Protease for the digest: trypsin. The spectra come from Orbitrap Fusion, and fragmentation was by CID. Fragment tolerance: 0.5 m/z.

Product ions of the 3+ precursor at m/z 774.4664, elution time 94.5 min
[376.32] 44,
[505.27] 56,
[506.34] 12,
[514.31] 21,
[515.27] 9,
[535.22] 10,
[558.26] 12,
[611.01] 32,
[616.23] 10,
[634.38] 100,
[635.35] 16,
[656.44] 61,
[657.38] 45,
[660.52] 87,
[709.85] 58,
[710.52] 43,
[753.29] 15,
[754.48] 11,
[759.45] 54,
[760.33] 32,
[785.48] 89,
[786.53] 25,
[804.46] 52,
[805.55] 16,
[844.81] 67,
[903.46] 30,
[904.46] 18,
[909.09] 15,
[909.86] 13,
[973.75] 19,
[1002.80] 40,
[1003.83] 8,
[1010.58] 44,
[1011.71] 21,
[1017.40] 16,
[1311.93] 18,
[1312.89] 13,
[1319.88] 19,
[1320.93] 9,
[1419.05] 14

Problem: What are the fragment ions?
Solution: 376.32 = y_1 | 505.27 = y_2 | 634.38 = y_3 | 804.46 = y_4 | 903.46 = y_5 | 1311.93 = y_9 | 656.44 = y_9++ | 558.26 = b_4 | 785.48 = b_6 | 1010.58 = b_8 | 611.01 = b_10++ | 1319.88 = b_11 | 660.52 = b_11++ | 709.85 = b_12++ | 759.45 = b_13++ | 844.81 = b_14++ | 909.09 = b_15++ | 973.75 = b_16++ | 506.34 = y_2 13C | 635.35 = y_3 13C | 786.53 = b_6 13C | 805.55 = y_4 13C | 904.46 = y_5 13C | 1011.71 = b_8 13C | 1312.89 = y_9 13C | 1320.93 = b_11 13C

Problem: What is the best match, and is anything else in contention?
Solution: [TMT6plex]-AASVVQPQPLVVVK[Acetyl]EEK[TMT6plex] (prob. 99%)

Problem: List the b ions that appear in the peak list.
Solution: b4, b6, b8, b10, b11, b12, b13, b14, b15 and b16.

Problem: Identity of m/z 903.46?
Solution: The ion y_5 gives the peak at m/z 903.46; it corresponds to the last 5 residues (VKEEK), charge 1+.

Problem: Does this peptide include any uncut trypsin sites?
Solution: No missed sites.